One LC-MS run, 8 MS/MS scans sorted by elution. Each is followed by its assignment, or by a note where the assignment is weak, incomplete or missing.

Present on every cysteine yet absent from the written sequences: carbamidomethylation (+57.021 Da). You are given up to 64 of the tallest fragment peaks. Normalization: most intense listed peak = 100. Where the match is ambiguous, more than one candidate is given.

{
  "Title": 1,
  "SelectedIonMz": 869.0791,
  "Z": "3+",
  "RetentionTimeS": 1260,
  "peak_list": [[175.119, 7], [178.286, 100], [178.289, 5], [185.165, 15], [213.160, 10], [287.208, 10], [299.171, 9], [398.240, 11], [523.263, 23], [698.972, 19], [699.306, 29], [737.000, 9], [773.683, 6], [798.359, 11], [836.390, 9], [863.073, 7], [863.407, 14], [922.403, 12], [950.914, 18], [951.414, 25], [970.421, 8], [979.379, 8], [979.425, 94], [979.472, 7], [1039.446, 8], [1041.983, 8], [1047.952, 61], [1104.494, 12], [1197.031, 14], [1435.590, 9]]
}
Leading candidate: VLGQLHGGPSSCSATGTNRSDQYGR (90%)
Peak annotations: 175.119 [y(1)], 185.165 [a(2)], 213.160 [b(2)], 299.171 [int LGQ], 398.240 [b(4)], 523.263 [y(4)], 798.359 [y(23)+++], 863.073 [prec-H2O+++], 863.407 [prec-NH3+++], 922.403 [y(17)++], 950.914 [y(18)++], 951.414 [y(18)++ isotope], 970.421 [y(19)-H2O++], 979.425 [y(19)++], 1039.446 [y(20)-NH3++], 1041.983 [b(21)++], 1047.952 [y(20)++], 1104.494 [y(21)++], 1197.031 [y(23)++]

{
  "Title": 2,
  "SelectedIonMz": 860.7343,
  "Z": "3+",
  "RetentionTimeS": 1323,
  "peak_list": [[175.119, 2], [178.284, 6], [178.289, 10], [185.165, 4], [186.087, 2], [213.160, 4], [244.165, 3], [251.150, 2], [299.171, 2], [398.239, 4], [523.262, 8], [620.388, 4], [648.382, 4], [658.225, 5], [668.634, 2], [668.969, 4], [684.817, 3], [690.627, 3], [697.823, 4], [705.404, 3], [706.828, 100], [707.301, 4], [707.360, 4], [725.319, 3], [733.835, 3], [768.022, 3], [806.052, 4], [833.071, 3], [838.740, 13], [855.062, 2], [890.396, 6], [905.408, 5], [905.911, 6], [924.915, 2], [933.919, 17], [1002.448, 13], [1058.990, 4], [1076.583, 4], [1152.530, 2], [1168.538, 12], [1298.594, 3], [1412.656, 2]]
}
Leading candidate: LVMEQSPHVMM[Oxidation]IGEGAENFAFAR (25%); or LVMEQSPHVM[Oxidation]MIGEGAENFAFAR (25%); or LVM[Oxidation]EQSPHVMMIGEGAENFAFAR (10%)
Positional isomers that this scan does not fully resolve.
Peak annotations (first sequence): 175.119 [y(1)], 185.165 [a(2)], 213.160 [b(2)], 697.823 [b(12)-H2O++], 706.828 [b(12)++], 855.062 [prec-NH3+++], 905.408 [b(8)-NH3], 1058.990 [b(19)++], 1168.538 [y(11)], 1412.656 [b(12)]

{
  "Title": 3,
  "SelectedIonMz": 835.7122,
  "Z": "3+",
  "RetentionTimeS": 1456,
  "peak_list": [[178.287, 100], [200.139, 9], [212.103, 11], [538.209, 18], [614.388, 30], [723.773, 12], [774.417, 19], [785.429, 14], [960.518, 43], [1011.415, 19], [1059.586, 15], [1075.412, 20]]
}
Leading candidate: KQCM[Oxidation]HCVDPNCVSVCPVSALK (90%)
Peak annotations: 212.103 [int PN], 538.209 [b(8)++], 614.388 [y(6)], 723.773 [b(11)++], 774.417 [y(7)], 960.518 [y(9)], 1011.415 [b(8)-CH4SO], 1059.586 [y(10)], 1075.412 [b(8)]

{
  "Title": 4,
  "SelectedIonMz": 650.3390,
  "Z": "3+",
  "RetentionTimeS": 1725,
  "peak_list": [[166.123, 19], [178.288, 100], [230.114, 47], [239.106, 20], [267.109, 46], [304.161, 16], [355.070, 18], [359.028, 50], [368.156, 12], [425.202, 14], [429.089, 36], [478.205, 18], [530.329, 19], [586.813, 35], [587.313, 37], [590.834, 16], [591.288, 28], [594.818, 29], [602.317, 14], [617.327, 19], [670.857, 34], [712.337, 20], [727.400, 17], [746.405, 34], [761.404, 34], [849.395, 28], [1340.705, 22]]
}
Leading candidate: EHTQLPAPLLHSTVM[Oxidation]MK (50%); or EHTQLPAPLLHSTVMM[Oxidation]K (40%)
Positional isomers that this scan does not fully resolve.
Peak annotations (first sequence): 267.109 [b(2)], 368.156 [b(3)], 425.202 [y(7)++], 478.205 [b(4)-H2O], 586.813 [y(10)++], 587.313 [y(10)++ isotope], 591.288 [b(5)-H2O], 670.857 [y(12)++], 712.337 [y(6)], 727.400 [y(13)++], 849.395 [y(7)], 1340.705 [y(12)]

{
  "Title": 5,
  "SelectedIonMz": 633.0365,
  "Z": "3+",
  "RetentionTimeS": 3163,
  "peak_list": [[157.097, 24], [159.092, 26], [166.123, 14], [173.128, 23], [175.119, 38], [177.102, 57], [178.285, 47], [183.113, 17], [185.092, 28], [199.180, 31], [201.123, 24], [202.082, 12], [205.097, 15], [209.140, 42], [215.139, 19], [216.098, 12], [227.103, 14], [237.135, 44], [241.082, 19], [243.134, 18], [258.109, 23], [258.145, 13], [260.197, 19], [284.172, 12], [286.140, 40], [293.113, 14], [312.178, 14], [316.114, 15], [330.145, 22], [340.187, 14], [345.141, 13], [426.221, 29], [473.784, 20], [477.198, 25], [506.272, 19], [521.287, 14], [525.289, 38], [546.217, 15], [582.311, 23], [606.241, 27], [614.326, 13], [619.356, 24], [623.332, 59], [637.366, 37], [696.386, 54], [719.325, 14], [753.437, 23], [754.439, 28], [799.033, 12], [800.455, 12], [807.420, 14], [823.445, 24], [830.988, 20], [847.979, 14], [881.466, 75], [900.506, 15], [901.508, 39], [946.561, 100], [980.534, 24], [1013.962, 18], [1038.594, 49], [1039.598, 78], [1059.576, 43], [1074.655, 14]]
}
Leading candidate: HVVSTLWKPEIFSLIK (90%)
Peak annotations: 159.092 [imm. W], 209.140 [a(2)], 237.135 [b(2)], 260.197 [y(2)], 340.187 [int PEI], 473.784 [y(8)++], 506.272 [b(5)-H2O], 619.356 [b(6)-H2O], 637.366 [b(6)], 823.445 [b(7)], 830.988 [y(14)++], 946.561 [y(8)], 1074.655 [y(9)]

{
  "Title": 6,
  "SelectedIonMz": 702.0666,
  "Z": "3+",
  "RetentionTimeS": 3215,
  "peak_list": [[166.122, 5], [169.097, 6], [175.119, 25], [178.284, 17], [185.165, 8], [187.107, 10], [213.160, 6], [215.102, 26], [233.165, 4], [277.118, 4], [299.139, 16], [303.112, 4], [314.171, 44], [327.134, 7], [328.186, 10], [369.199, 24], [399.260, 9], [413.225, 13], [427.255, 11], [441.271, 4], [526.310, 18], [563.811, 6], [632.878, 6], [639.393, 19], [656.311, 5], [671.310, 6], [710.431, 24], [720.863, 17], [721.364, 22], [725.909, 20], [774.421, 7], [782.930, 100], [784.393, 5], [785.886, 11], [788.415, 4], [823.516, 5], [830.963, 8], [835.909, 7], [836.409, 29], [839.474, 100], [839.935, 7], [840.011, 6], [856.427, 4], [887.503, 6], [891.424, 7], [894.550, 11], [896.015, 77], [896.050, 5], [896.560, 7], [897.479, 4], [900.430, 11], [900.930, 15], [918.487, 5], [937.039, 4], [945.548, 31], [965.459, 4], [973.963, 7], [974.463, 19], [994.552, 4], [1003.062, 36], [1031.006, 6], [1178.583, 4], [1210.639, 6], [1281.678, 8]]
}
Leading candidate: VDVLINGERVDALALITHR (99%)
Peak annotations: 175.119 [y(1)], 185.165 [int VL-CO], 187.107 [a(2)], 213.160 [int VL], 215.102 [b(2)], 314.171 [b(3)], 328.186 [int DVL], 399.260 [a(4)], 413.225 [y(3)], 427.255 [b(4)], 441.271 [int DVLI], 526.310 [y(4)], 632.878 [y(11)++], 639.393 [y(5)], 710.431 [y(6)], 725.909 [y(13)++], 774.421 [y(14)-NH3++], 782.930 [y(14)++], 823.516 [y(7)], 830.963 [y(15)-NH3++], 839.474 [y(15)++], 887.503 [y(16)-NH3++], 894.550 [y(8)], 896.015 [y(16)++], 937.039 [y(17)-NH3++], 945.548 [y(17)++], 994.552 [y(18)-NH3++], 1003.062 [y(18)++], 1210.639 [b(11)], 1281.678 [b(12)]

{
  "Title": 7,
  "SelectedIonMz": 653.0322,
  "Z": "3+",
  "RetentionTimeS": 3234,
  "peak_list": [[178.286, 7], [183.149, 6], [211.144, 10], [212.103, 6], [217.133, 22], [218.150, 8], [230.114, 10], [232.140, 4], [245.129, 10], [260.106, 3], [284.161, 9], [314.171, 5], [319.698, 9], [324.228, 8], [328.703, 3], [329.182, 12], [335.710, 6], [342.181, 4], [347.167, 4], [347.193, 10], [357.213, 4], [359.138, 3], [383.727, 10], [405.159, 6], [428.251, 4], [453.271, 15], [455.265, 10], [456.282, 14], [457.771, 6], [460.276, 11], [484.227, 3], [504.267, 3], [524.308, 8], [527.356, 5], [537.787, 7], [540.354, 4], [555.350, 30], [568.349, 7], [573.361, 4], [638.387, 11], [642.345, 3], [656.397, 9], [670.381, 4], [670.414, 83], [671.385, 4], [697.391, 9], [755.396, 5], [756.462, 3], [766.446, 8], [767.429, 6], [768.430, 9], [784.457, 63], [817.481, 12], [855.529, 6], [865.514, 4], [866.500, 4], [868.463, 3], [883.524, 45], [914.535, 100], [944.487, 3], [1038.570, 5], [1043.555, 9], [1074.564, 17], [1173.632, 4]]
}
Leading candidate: KLDVVTQVCPFPLIEAK (99%)
Peak annotations: 183.149 [int PL-CO], 211.144 [int PL], 212.103 [int TQ-H2O], 217.133 [int PF-CO], 218.150 [y(2)], 230.114 [int TQ], 245.129 [int PF], 260.106 [int VC], 314.171 [int DVV], 319.698 [b(6)-H2O++], 324.228 [int PLI], 328.703 [b(6)++], 329.182 [y(3)-H2O], 335.710 [y(6)++], 342.181 [int PFP], 347.193 [y(3)], 357.213 [b(3)], 383.727 [b(7)-H2O++], 405.159 [int CPF], 428.251 [int VVTQ], 453.271 [int PLIE], 455.265 [int PFPL], 456.282 [b(4)], 457.771 [y(8)++], 460.276 [y(4)], 524.308 [int PLIEA], 527.356 [a(5)], 537.787 [y(9)++], 555.350 [b(5)], 568.349 [int PFPLI], 573.361 [y(5)], 638.387 [b(6)-H2O], 642.345 [y(11)-H2O++], 656.397 [b(6)], 670.414 [y(6)], 697.391 [int PFPLIE], 756.462 [a(7)], 766.446 [b(7)-H2O], 767.429 [b(7)-NH3], 784.457 [b(7)], 817.481 [y(7)], 855.529 [a(8)], 865.514 [b(8)-H2O], 866.500 [b(8)-NH3], 883.524 [b(8)], 914.535 [y(8)], 1043.555 [b(9)], 1074.564 [y(9)], 1173.632 [y(10)]

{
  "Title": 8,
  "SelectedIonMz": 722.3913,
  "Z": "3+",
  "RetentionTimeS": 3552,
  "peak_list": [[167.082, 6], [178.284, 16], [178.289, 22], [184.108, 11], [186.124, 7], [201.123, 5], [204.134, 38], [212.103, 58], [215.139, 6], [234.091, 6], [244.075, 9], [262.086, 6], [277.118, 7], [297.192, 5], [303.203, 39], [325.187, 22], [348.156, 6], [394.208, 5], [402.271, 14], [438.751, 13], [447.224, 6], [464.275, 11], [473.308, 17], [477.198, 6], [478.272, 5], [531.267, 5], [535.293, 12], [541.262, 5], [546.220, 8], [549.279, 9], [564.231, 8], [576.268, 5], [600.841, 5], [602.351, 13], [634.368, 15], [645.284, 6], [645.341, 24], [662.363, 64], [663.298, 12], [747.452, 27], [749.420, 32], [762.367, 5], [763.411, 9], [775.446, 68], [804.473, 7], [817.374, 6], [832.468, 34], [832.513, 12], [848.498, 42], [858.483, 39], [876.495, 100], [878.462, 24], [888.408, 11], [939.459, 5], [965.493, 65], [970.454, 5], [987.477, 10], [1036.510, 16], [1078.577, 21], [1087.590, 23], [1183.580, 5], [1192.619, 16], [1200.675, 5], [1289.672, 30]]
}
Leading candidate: YRGATLLTPNLSEFEAVVGK (99%)
Peak annotations: 184.108 [int PN-CO], 186.124 [y(2)-H2O], 201.123 [int LS], 204.134 [y(2)], 212.103 [int PN], 215.139 [int TL], 277.118 [int EF], 303.203 [y(3)], 325.187 [int PNL], 348.156 [int FEA], 402.271 [y(4)], 438.751 [b(8)++], 447.224 [int FEAV], 473.308 [y(5)], 477.198 [int EFEA], 478.272 [b(9)-H2O++], 531.267 [b(5)-H2O], 535.293 [b(10)-H2O++], 541.262 [int PNLSE], 549.279 [b(5)], 600.841 [b(11)++], 602.351 [y(6)], 634.368 [a(6)], 645.341 [y(12)++], 662.363 [b(6)], 747.452 [a(7)], 749.420 [y(7)], 775.446 [b(7)], 848.498 [a(8)], 858.483 [b(8)-H2O], 876.495 [b(8)], 878.462 [y(8)], 965.493 [y(9)], 1078.577 [y(10)], 1087.590 [b(10)], 1192.619 [y(11)], 1200.675 [b(11)], 1289.672 [y(12)]

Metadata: The biological source of the sample is Escherichia coli. Anti-FLAG pulldown with TEV elution; sulfo-SDA crosslinking (50-1000 µM) with UV stimulation at 365 nm; LysC/trypsin digestion; Superdex peptide SEC fractionation; nanoLC on 50 cm EASY-Spray C18; Orbitrap Fusion Lumos DDA with HCD; xiSEARCH. Sample conditions: run type: fraction series; strain: K12; material: affinity pull-down eluate from cell lysate; genotype: SPA-tagged nusG; treatment: anti-FLAG pull-down, bait NusG; extract: sulfo-SDA crosslinked tryptic peptides, peptide size exclusion fraction; fraction: SEC fraction 08. Peptides were produced with trypsin as the protease. The experiment used Orbitrap Fusion Lumos as its mass spectrometer.